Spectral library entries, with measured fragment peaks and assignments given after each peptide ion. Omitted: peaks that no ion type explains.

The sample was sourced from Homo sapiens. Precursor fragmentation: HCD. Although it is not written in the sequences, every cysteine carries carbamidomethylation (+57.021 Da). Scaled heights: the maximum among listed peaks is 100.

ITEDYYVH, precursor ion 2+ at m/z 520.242
productMz=102.055; relInt=12; label=imm. E
productMz=110.072; relInt=41; label=imm. H
productMz=136.076; relInt=51; label=imm. Y
productMz=156.077; relInt=100; label=y1
productMz=187.144; relInt=64; label=a2
productMz=197.129; relInt=23; label=b2-H2O
productMz=203.103; relInt=13; label=int. TE-CO
productMz=213.087; relInt=8; label=int. TE-H2O
productMz=215.139; relInt=28; label=b2
productMz=231.097; relInt=10; label=int. TE
productMz=237.134; relInt=7; label=y2-H2O
productMz=245.077; relInt=8; label=int. ED
productMz=255.145; relInt=40; label=y2
productMz=279.097; relInt=7; label=int. DY
productMz=327.133; relInt=7; label=int. YY
productMz=346.125; relInt=10; label=int. TED
productMz=408.139; relInt=20; label=int. EDY
productMz=418.207; relInt=14; label=y3
productMz=442.162; relInt=11; label=int. DYY
productMz=509.187; relInt=3; label=int. TEDY
productMz=541.227; relInt=2; label=int. DYYV
productMz=571.201; relInt=7; label=int. EDYY
productMz=581.277; relInt=14; label=y4
productMz=696.300; relInt=22; label=y5
productMz=807.331; relInt=8; label=y6-H2O
productMz=825.340; relInt=25; label=y6
productMz=908.373; relInt=3; label=y7-H2O
productMz=926.389; relInt=27; label=y7
Est. probability: 99%

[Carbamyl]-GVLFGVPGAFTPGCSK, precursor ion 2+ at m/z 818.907
productMz=120.081; relInt=22; label=imm. F
productMz=129.065; relInt=3; label=int. GA
productMz=129.102; relInt=28; label=y1-H2O
productMz=130.086; relInt=6; label=y1-NH3
productMz=133.042; relInt=9; label=imm. C(cam)
productMz=147.112; relInt=9; label=y1
productMz=157.096; relInt=4; label=int. GV
productMz=172.107; relInt=6; label=a2
productMz=197.128; relInt=3; label=int. VP
productMz=200.102; relInt=49; label=b2
productMz=226.117; relInt=13; label=int. PGA
productMz=233.164; relInt=8; label=int. LF-CO
productMz=234.144; relInt=3; label=y2
productMz=254.149; relInt=4; label=int. GVP
productMz=261.158; relInt=9; label=int. LF
productMz=285.191; relInt=13; label=a3
productMz=305.091; relInt=7; label=int. GCS
productMz=313.185; relInt=100; label=b3
productMz=318.180; relInt=16; label=int. LFG
productMz=417.249; relInt=3; label=int. VLFG
productMz=460.253; relInt=50; label=b4
productMz=511.241; relInt=10; label=y10++
productMz=517.275; relInt=65; label=b5
productMz=530.237; relInt=5; label=y5-H2O
productMz=548.247; relInt=47; label=y5
productMz=616.342; relInt=4; label=b6
productMz=649.294; relInt=9; label=y6
productMz=796.364; relInt=5; label=y7
productMz=924.422; relInt=4; label=y9
productMz=1003.462; relInt=4; label=y10-H2O
productMz=1021.473; relInt=62; label=y10
productMz=1177.557; relInt=5; label=y12
Est. probability: 99%

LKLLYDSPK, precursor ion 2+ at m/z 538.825
productMz=129.103; relInt=100; label=y1-H2O
productMz=130.087; relInt=3; label=y1-NH3
productMz=136.077; relInt=3; label=imm. Y
productMz=147.114; relInt=4; label=y1
productMz=157.097; relInt=2; label=int. SP-CO
productMz=185.093; relInt=1; label=int. SP
productMz=199.181; relInt=2; label=int. LL-CO
productMz=225.161; relInt=2; label=b2-NH3
productMz=226.156; relInt=4; label=y2-H2O
productMz=227.177; relInt=2; label=int. LL
productMz=242.187; relInt=20; label=b2
productMz=244.167; relInt=15; label=y2
productMz=331.199; relInt=15; label=y3
productMz=337.262; relInt=4; label=b3-H2O
productMz=355.272; relInt=12; label=b3
productMz=366.132; relInt=2; label=int. YDS
productMz=428.216; relInt=1; label=y4-H2O
productMz=446.226; relInt=5; label=y4
productMz=468.358; relInt=1; label=b4
productMz=473.276; relInt=1; label=y8-H2O++
productMz=473.768; relInt=6; label=y8-NH3++
productMz=479.215; relInt=1; label=int. LYDS
productMz=482.282; relInt=25; label=y8++
productMz=505.270; relInt=2; label=int. LLYD
productMz=530.312; relInt=1; label=prec-NH3++
productMz=591.281; relInt=2; label=y5-H2O
productMz=609.291; relInt=18; label=y5
productMz=704.365; relInt=2; label=y6-H2O
productMz=722.375; relInt=35; label=y6
productMz=817.452; relInt=4; label=y7-H2O
productMz=833.477; relInt=1; label=b7
productMz=835.460; relInt=92; label=y7
productMz=963.556; relInt=9; label=y8
Est. probability: 99%

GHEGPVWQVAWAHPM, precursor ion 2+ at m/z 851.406
productMz=110.072; relInt=54; label=imm. H
productMz=159.093; relInt=20; label=imm. W
productMz=167.094; relInt=20; label=a2
productMz=177.078; relInt=4; label=b2-H2O
productMz=181.110; relInt=6; label=int. AH-CO
productMz=195.089; relInt=100; label=b2
productMz=209.105; relInt=10; label=int. AH
productMz=235.121; relInt=11; label=int. HP
productMz=247.113; relInt=64; label=y2
productMz=258.125; relInt=6; label=int. AW
productMz=306.122; relInt=45; label=b3-H2O
productMz=315.147; relInt=8; label=int. WQ
productMz=324.132; relInt=33; label=b3
productMz=366.161; relInt=15; label=y3-H2O
productMz=381.154; relInt=11; label=b4
productMz=384.173; relInt=12; label=y3
productMz=395.184; relInt=13; label=int. WAH
productMz=455.211; relInt=5; label=y4
productMz=466.224; relInt=10; label=int. AWAH
productMz=511.273; relInt=6; label=int. PVWQ
productMz=549.281; relInt=6; label=a6
productMz=559.269; relInt=6; label=b6-H2O
productMz=577.278; relInt=12; label=b6
productMz=641.294; relInt=9; label=y5
productMz=712.328; relInt=11; label=y6
productMz=745.350; relInt=4; label=b7-H2O
productMz=763.355; relInt=8; label=b7
productMz=811.397; relInt=5; label=y7
productMz=891.416; relInt=7; label=b8
productMz=990.486; relInt=6; label=b9
productMz=1061.524; relInt=11; label=b10
productMz=1125.544; relInt=8; label=y9
productMz=1247.598; relInt=5; label=b11
productMz=1318.641; relInt=14; label=b12
productMz=1378.687; relInt=5; label=y12
productMz=1455.704; relInt=5; label=b13
Est. probability: 99%